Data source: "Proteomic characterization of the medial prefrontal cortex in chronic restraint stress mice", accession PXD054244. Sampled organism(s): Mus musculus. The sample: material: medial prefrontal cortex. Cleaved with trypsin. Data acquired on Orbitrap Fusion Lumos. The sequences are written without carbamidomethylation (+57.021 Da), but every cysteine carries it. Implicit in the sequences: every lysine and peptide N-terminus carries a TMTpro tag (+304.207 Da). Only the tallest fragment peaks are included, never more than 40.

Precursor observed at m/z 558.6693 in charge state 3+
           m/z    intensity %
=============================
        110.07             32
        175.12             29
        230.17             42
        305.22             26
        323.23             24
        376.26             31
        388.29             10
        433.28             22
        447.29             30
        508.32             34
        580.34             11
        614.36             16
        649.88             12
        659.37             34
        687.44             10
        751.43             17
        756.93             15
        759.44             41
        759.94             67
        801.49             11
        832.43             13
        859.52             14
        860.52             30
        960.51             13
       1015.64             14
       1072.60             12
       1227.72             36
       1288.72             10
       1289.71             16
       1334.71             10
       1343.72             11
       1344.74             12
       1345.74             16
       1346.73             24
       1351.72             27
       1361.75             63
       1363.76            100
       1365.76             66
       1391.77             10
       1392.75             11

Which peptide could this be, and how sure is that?
AAPDITGHKR (confidence 0.90)

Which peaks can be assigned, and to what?
175.12 -> y1+, 1015.64 -> y6+, 508.32 -> y6++, 1227.72 -> y8+, 614.36 -> y8++, 649.88 -> y9++, 376.26 -> b1+, 447.29 -> b2+, 659.37 -> b4+, 110.07 -> immonium H, 305.22 -> tag ion

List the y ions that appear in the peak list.
y1, y6, y8 and y9.

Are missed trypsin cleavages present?
Count: 1. Location: after K9.